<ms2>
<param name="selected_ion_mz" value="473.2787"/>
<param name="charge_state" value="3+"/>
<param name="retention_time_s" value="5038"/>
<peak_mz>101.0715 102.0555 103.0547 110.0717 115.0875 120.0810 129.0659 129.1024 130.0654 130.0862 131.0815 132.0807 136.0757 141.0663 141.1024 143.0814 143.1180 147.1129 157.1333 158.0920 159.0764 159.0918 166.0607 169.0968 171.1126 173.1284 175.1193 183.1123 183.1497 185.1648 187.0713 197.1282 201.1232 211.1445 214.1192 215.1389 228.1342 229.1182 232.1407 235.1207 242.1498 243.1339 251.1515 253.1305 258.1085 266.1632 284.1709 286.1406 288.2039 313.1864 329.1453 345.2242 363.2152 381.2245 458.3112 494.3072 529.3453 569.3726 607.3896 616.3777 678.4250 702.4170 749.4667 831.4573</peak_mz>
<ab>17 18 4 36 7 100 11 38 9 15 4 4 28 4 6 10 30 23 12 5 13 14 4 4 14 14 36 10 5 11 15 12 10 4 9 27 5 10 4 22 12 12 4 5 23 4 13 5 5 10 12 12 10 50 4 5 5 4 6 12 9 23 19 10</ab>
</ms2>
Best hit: AGLDAAAVAALLPHK
ID confidence: 99%
PTMs: none; Molecular formula: C64H108N18O18; Precursor mass error: +3.8 ppm; Explained intensity: 36%; Source protein: Glucose-6-phosphate isomerase (PANT1444_LOCUS5471, A0A7S0ECF0); Protein's organism: Phaeocystis antarctica; Observed mass: 1416.814 Da; Order not fixed by the main ion series: A1-G2, D4-V8
Annotation: 101.0715: a2, 110.0717: immonium H, 129.0659: b2, 129.1024: y1-H2O, 130.0862: y1-NH3, 147.1129: y1, 214.1192: int AAA, 242.1498: b3, 258.1085: int DAA, 266.1632: y2-H2O, 284.1709: y2, 286.1406: int GLD, 313.1864: int AAAV, 329.1453: int DAAA, 363.2152: y3-H2O, 381.2245: y3, 494.3072: y4, 607.3896: y5, 678.4250: y6, 749.4667: y7

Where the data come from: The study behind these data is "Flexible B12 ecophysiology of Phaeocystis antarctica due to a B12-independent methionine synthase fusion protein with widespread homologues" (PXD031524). The sample comes from Phaeocystis antarctica. Proteolytic enzyme: trypsin. The spectra were recorded on Q Exactive.